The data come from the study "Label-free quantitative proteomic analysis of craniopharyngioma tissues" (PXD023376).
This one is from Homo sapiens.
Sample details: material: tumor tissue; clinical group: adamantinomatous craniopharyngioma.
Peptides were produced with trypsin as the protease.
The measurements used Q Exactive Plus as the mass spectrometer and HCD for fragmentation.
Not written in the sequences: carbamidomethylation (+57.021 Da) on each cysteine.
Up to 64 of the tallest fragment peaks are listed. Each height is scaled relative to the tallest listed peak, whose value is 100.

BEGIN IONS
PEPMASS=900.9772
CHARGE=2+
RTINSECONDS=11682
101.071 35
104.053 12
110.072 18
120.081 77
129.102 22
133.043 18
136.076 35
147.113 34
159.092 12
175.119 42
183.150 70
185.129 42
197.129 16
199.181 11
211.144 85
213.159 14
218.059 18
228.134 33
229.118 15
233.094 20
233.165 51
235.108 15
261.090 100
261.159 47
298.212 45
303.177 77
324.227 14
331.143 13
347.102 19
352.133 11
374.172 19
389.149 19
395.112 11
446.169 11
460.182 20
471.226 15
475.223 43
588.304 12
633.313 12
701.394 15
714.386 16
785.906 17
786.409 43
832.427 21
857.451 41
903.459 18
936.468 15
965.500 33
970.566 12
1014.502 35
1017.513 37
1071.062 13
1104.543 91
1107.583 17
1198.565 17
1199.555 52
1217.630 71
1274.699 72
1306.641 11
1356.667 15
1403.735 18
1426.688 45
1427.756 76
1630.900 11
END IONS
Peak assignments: 175.119 [y1 +R] | 303.177 [y2 +Q] | 475.223 [y4 +GD] | 588.304 [y5 +I] | 701.394 [y6 +L] | 832.427 [y7 +M] | 903.459 [y8 +A] | 1017.513 [y9 +N] | 1104.543 [y10 +S] | 1217.630 [y11 +I] | 1427.756 [y13 +PI] | 714.386 [y13^2] | 261.090 [b2 +ME] | 374.172 [b3 +L] | 471.226 [b4 +P] | 233.094 [a2] | 324.227 [int(LPI)] | 101.071 [Q immonium] | 104.053 [M immonium]
Ranking:
1. MELPIISNAMLIGDQR (strong)
PTMs: none
Theoretical neutral mass: 1799.9274 Da
Mass error: +6.9 ppm
Protein match: Long-chain-fatty-acid--CoA ligase ACSBG1 (ACSBG1, Q96GR2)
Protein's organism: Homo sapiens
Measured neutral mass: 1799.940 Da